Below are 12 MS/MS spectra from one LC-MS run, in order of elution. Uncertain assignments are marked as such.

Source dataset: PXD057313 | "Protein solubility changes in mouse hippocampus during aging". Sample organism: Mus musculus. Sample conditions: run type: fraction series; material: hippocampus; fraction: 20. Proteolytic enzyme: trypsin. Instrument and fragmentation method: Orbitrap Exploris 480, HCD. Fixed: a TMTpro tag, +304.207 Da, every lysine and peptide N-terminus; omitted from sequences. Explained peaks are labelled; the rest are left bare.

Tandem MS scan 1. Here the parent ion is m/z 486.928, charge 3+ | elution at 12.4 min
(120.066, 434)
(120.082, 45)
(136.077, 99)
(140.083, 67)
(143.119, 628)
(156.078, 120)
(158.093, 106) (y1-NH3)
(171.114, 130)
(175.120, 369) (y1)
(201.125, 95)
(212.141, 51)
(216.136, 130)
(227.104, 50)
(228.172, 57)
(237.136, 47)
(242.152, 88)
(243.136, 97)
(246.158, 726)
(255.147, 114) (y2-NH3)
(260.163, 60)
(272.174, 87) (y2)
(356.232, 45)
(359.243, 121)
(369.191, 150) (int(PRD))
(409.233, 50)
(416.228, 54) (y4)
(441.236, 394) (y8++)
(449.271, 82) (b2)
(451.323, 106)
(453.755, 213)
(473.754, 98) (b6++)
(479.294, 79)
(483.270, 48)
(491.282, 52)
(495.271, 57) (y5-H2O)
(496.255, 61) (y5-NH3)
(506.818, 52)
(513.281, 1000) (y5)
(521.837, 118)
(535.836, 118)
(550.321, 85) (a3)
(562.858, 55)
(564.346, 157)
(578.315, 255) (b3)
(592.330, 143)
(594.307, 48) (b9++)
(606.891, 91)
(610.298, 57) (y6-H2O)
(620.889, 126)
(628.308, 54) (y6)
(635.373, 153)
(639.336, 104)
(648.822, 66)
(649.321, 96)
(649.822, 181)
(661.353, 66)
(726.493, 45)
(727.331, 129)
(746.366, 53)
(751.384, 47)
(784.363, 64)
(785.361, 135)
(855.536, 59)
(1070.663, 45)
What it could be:
1) GSEPRDPGSPR: 98%
Mods: only the fixed ones
Elemental formula: C54[13C]7H100N18[15N]2O21
Matched intensity: 35%
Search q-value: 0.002
Stretches of unproven order: G1-S2, P4-R5, G8-S9

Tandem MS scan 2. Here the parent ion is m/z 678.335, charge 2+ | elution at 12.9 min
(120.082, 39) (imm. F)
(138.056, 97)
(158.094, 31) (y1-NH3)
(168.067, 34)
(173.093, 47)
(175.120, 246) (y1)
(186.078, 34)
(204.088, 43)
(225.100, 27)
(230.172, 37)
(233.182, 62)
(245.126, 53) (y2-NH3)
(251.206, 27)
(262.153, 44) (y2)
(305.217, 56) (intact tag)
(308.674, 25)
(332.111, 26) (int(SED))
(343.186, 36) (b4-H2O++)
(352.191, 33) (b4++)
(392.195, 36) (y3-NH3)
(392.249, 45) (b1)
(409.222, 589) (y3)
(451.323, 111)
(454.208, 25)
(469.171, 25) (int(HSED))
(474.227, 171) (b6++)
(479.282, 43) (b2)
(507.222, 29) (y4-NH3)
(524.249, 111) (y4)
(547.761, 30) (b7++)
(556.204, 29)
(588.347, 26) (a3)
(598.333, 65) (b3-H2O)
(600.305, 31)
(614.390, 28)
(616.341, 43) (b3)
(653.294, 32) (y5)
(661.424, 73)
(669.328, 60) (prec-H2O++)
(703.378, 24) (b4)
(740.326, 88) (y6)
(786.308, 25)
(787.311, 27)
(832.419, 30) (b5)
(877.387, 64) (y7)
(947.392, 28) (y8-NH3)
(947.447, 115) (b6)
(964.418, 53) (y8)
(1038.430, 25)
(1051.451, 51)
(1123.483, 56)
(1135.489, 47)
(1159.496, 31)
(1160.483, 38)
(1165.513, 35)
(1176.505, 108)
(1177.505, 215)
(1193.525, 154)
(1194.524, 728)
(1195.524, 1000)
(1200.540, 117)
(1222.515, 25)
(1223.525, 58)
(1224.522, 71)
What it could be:
1) SSHSEDFSR: 99%
Mods: only the fixed ones
Elemental formula: C50[13C]7H87N15[15N]2O21
Matched intensity: 39%
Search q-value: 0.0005
Stretches of unproven order: none

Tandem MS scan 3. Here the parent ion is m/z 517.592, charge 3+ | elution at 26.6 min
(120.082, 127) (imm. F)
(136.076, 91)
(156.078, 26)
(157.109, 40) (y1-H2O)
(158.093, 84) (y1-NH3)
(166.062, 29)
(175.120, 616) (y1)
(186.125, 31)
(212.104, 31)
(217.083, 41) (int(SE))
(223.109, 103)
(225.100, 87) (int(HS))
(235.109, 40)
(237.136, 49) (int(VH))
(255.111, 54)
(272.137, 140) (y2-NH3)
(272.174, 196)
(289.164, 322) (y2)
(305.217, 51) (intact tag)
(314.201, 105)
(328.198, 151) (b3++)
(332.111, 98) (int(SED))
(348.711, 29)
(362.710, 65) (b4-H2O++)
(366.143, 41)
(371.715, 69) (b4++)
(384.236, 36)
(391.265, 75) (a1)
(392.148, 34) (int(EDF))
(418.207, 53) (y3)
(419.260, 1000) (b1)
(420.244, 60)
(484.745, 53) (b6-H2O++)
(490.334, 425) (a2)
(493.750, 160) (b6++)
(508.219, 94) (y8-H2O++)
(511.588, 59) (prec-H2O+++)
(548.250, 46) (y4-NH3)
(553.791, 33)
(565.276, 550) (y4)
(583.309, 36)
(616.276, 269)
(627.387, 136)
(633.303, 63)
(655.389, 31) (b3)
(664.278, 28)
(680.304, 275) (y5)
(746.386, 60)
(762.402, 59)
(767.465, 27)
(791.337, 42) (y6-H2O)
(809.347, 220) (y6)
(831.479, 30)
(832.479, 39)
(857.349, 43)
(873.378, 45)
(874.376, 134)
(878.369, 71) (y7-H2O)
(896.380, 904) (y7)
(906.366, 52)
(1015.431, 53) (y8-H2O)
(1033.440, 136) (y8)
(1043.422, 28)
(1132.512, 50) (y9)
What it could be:
1) NVHSEDFENR: 99%
Mods: only the fixed ones
Elemental formula: C59[13C]7H100N18[15N]2O23
Matched intensity: 76%
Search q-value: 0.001
Stretches of unproven order: none

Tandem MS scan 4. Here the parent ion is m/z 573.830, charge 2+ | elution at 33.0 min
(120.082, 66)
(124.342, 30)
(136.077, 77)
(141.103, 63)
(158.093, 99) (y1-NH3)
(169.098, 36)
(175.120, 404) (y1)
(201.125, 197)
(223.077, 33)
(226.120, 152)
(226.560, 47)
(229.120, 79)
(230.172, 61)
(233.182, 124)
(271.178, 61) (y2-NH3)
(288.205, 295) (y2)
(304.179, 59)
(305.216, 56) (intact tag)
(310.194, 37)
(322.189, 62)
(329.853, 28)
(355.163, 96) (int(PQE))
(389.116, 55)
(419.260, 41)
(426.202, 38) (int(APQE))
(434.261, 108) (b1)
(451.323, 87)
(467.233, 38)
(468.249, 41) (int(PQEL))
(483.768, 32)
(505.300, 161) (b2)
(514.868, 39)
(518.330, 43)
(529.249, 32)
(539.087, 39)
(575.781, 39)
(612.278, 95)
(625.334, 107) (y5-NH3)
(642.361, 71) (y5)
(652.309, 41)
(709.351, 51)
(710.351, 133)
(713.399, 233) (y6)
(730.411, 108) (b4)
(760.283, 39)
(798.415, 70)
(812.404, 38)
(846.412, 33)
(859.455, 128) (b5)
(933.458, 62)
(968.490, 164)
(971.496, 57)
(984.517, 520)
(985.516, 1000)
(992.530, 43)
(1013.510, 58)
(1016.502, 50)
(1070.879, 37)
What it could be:
1) EAPQELR: 75%

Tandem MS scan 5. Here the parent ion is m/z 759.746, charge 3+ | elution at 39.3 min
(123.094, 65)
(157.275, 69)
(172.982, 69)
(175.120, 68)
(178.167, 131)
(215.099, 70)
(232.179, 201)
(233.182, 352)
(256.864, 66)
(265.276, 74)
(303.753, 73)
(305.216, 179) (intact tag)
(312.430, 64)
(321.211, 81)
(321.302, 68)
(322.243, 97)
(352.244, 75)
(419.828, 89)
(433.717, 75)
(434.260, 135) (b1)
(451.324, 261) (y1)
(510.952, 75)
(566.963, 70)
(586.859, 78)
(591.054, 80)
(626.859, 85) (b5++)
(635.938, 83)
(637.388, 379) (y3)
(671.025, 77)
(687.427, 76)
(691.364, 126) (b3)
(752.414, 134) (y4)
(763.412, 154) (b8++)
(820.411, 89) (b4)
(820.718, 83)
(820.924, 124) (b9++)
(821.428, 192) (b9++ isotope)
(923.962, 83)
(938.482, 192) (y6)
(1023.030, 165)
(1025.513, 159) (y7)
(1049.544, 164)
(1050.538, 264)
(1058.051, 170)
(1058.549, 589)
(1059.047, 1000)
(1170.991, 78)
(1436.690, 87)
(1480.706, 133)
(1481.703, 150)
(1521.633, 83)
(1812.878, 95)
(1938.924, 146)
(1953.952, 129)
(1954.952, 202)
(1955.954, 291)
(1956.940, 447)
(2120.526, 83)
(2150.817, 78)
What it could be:
1) EQEEKSGEDGEK: 98%
Mods: only the fixed ones
Elemental formula: C77[13C]21H160N18[15N]6O36
Matched intensity: 24%
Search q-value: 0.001
Stretches of unproven order: Q2-E3, G7-E8, G10-E11

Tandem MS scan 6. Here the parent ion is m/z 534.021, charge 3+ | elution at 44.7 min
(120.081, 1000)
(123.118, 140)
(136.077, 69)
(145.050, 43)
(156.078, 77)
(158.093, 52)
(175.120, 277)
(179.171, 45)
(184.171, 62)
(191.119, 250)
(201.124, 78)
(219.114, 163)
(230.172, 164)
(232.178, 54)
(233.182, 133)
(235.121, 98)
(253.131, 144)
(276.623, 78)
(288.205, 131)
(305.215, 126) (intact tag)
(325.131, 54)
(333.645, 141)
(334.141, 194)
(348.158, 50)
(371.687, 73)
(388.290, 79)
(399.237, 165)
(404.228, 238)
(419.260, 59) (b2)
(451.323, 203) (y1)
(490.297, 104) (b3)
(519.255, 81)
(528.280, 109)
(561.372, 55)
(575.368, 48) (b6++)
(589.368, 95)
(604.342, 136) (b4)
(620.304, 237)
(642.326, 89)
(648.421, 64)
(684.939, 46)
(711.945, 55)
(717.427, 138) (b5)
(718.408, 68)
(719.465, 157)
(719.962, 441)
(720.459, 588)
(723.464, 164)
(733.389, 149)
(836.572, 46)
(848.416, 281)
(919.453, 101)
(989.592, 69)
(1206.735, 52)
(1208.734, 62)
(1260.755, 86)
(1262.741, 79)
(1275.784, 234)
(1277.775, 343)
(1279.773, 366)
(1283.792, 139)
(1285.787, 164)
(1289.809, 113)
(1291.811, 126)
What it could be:
1) GGANIKK: 75%

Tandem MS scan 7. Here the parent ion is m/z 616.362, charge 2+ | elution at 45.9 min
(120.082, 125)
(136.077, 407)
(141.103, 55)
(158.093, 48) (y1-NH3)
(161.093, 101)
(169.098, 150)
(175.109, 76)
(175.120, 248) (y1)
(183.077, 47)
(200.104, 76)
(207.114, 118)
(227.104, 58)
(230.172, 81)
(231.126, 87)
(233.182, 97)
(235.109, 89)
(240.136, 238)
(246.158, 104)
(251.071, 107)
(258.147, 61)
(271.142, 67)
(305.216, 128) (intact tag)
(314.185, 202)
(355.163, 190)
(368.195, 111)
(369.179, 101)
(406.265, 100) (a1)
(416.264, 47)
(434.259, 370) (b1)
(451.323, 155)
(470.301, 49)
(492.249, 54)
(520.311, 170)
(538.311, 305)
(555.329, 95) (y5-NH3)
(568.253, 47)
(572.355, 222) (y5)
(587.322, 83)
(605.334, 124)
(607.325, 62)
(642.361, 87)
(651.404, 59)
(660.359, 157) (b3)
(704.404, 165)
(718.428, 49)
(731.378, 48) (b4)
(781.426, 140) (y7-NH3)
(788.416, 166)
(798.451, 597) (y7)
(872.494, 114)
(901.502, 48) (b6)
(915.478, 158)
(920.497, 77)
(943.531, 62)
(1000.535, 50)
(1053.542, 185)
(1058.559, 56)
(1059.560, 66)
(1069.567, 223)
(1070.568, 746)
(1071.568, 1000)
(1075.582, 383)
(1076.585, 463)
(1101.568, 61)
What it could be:
1) EPEALGRR: 50%

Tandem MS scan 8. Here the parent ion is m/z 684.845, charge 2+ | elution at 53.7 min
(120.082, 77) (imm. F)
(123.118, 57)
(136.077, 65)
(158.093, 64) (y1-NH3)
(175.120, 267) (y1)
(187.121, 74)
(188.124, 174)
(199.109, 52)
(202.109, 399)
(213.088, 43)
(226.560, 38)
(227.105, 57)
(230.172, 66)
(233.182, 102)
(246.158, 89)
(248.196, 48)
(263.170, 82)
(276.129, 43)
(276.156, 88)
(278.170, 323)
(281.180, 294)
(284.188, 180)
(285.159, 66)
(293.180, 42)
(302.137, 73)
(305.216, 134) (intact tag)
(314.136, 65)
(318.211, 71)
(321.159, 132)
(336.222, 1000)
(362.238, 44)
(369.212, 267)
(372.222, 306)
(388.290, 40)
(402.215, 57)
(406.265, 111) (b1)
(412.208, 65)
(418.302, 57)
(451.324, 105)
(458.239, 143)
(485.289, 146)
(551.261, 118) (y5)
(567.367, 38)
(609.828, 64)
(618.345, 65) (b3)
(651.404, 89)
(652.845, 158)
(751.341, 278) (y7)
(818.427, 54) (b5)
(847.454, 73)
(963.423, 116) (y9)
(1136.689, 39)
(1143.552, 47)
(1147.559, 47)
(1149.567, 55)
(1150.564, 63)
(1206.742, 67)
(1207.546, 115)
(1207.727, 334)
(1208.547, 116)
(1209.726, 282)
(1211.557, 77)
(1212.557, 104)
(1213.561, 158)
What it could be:
1) TPDAEGFGDR: 50%

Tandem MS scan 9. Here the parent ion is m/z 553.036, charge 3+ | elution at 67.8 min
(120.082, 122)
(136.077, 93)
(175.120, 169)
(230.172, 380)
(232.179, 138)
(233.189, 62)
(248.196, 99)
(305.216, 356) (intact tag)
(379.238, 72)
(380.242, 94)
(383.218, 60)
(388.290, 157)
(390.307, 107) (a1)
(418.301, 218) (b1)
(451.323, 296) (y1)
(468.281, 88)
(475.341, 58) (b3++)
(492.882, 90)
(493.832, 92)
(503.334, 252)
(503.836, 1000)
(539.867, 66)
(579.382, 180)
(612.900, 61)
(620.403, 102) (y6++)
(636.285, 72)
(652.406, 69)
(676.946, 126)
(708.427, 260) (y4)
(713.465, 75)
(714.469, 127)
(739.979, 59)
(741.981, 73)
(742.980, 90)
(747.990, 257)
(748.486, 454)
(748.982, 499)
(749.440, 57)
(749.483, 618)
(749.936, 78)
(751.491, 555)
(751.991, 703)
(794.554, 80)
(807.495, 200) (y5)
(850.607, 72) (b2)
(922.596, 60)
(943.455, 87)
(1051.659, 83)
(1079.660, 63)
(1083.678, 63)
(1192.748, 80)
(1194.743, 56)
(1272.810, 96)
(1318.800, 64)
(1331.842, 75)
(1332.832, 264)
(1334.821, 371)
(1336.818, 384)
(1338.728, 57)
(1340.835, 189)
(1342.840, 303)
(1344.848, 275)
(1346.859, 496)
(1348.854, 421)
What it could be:
1) LKVAEGK: 45%
2) LKVEAGK: 10%
The order of two neighbouring residues is in doubt.

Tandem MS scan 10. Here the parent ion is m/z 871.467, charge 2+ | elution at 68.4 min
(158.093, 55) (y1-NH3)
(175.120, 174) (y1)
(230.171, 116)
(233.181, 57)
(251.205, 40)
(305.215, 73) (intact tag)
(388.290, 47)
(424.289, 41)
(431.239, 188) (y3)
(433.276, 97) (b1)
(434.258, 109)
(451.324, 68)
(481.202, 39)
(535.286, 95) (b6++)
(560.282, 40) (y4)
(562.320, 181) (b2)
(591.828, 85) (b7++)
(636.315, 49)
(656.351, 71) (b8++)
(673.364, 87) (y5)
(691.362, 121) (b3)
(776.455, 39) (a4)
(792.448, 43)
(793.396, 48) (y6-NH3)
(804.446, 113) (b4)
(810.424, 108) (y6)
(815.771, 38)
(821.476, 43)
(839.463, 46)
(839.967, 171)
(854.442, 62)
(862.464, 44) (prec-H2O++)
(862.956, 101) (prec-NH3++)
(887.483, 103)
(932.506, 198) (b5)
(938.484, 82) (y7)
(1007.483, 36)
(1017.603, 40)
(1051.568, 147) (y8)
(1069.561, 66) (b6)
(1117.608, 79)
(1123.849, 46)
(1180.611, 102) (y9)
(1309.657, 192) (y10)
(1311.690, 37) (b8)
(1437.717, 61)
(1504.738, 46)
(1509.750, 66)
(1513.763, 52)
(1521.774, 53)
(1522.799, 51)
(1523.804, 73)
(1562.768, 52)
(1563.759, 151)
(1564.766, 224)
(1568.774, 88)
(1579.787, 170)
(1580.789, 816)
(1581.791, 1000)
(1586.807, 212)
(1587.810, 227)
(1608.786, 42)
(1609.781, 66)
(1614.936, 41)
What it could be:
1) QEELQHLEQQR: 99%
Mods: only the fixed ones
Elemental formula: C67[13C]7H121N21[15N]2O25
Matched intensity: 35%
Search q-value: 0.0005
Stretches of unproven order: none

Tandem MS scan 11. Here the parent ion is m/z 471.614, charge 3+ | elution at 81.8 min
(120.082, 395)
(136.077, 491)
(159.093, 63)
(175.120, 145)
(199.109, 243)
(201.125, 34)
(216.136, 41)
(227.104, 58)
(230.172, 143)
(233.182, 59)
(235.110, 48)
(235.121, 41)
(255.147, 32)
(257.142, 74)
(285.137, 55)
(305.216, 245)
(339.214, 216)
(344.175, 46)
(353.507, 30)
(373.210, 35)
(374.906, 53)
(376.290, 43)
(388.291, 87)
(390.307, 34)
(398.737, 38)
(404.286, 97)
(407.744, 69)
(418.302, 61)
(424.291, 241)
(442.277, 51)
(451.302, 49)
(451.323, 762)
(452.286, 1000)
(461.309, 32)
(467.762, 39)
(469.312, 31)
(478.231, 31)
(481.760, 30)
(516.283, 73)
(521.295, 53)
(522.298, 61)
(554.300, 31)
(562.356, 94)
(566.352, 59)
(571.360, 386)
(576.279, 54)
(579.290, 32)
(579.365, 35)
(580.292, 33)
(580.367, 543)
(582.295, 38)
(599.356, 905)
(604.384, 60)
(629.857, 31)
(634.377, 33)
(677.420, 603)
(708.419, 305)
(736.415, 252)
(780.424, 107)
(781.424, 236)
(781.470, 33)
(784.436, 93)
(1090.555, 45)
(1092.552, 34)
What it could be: unknown

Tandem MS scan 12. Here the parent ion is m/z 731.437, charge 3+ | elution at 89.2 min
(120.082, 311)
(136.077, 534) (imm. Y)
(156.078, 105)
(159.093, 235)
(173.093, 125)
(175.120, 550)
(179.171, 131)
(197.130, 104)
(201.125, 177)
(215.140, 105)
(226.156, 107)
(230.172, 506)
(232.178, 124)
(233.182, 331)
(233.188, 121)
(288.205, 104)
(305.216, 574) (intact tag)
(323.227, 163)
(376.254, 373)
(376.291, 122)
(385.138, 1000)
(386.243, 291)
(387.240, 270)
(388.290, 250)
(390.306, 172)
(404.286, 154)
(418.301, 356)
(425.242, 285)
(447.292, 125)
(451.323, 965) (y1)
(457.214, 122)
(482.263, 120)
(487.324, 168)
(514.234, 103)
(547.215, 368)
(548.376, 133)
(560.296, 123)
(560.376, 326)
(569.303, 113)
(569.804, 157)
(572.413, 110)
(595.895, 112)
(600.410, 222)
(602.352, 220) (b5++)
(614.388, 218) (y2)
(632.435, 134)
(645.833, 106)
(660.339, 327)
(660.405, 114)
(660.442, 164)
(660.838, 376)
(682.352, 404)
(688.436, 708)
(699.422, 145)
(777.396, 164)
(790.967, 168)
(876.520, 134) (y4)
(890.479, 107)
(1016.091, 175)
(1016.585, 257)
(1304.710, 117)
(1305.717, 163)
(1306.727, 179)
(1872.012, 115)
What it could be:
1) KESYSIYVYK: 45%